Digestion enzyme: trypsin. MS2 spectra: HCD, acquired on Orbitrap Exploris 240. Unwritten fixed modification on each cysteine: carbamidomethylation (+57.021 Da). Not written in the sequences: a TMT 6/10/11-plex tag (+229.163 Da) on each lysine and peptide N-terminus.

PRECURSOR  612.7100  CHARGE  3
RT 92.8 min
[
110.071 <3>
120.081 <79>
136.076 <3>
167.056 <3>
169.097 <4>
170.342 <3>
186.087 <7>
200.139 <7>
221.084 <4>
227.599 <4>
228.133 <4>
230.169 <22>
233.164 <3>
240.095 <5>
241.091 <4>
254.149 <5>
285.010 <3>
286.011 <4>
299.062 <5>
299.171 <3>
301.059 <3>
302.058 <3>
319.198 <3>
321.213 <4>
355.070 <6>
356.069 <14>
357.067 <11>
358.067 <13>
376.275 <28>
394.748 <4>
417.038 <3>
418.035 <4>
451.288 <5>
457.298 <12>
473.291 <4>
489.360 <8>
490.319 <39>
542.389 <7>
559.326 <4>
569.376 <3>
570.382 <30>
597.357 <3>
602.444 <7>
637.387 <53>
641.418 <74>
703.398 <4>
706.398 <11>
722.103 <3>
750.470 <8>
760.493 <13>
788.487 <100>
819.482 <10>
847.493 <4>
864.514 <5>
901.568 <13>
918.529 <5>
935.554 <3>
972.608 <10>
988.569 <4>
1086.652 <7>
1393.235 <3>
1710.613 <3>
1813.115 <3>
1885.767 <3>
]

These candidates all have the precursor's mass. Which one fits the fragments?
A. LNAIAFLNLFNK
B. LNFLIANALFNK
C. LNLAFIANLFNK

C. Series b and y, matched ions: 10 for A, 9 for B and 14 for C.

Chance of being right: 99%
Ions assigned:
- 376.275: y1 +K
- 490.319: y2 +N
- 637.387: y3 +F
- 319.198: y3++
- 750.470: y4 +L
- 864.514: y5 +N
- 935.554: y6 +A
- 457.298: b2 +LN
- 570.382: b3 +L
- 641.418: b4 +A
- 788.487: b5 +F
- 901.568: b6 +I
- 972.608: b7 +A
- 1086.652: b8 +N
- 473.291: y2-NH3
- 847.493: y5-NH3
- 918.529: y6-NH3
- 542.389: a3
- 760.493: a5
- 186.087: internal AN
- 200.139: internal NL-CO
- 228.133: internal NL
- 299.171: internal NLA
- 120.081: immonium F
- 230.169: whole tag